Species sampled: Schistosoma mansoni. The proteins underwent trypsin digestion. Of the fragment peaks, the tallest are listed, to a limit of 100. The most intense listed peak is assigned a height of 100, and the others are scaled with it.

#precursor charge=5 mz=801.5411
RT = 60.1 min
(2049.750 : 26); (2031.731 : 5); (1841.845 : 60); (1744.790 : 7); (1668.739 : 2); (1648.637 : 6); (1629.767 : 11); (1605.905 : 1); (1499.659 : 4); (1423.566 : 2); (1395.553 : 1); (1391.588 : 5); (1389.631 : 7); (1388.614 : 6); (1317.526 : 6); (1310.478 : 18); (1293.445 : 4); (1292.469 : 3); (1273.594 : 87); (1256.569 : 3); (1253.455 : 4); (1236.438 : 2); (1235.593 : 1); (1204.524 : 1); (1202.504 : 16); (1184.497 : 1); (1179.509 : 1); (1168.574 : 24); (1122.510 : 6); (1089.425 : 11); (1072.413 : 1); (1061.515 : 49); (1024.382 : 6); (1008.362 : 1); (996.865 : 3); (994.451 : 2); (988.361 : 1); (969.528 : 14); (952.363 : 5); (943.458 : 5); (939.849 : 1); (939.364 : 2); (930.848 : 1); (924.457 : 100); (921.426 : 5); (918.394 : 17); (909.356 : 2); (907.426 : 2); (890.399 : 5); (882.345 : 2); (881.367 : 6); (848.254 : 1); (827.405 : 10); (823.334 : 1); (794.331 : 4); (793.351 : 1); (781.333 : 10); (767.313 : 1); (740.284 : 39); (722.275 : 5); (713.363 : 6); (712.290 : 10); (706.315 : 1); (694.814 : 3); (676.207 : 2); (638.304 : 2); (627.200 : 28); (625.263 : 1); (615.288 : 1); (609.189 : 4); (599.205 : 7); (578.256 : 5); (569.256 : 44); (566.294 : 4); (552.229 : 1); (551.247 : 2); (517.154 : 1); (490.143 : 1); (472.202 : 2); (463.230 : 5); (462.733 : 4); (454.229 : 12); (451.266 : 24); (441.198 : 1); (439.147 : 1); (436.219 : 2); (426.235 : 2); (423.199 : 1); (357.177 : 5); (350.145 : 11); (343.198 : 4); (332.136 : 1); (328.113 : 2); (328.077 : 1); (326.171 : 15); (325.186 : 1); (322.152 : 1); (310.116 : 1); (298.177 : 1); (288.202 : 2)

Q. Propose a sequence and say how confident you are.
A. DSDGDHIPDHIDTDDDNDGIPDLQDPDHPNFDYLR
Confidence: secure, 99%
Other contenders: nothing close

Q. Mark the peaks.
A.
y2 288.202
y3 451.266
y4 566.294
y5 713.363
y6 827.405
y7 924.457
y7++ 462.733
y8 1061.515
y10 1273.594
y11 1388.614
y11++ 694.814
y13 1629.767
y14 1744.790
y15 1841.845
y15++ 921.426
b5 490.143
b6 627.200
b7 740.284
b9 952.363
b10 1089.425
b11 1202.504
b12 1317.526
b14++ 767.313
b15 1648.637
b17++ 939.364
b18++ 996.865
b19 2049.750
y7-NH3 907.426
y10-NH3 1256.569
y12-NH3 1499.659
b6-H2O 609.189
b7-H2O 722.275
b11-H2O 1184.497
b17-NH3++ 930.848
b18-NH3++ 988.361
b19-H2O 2031.731
a6 599.205
a7 712.290
GDH internal 310.116
IPD internal 326.171
DPD internal 328.113
PDH internal 350.145
DLQ internal 357.177
GDHI internal 423.199
PDLQ internal 454.229
DHIP internal 463.230
DLQD internal 472.202
PDLQD internal 569.256
PDHID internal 578.256

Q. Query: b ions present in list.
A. b5, b6, b7, b9, b10, b11, b12, b14, b15, b17, b18 and b19.

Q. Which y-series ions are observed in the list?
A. y2, y3, y4, y5, y6, y7, y8, y10, y11, y13, y14 and y15.

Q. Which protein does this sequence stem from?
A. HATPase_c domain-containing protein (A0A5K4FAB9), residues 1608 to 1642 (other genes whose proteins hold it: 1).

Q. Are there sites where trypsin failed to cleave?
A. None.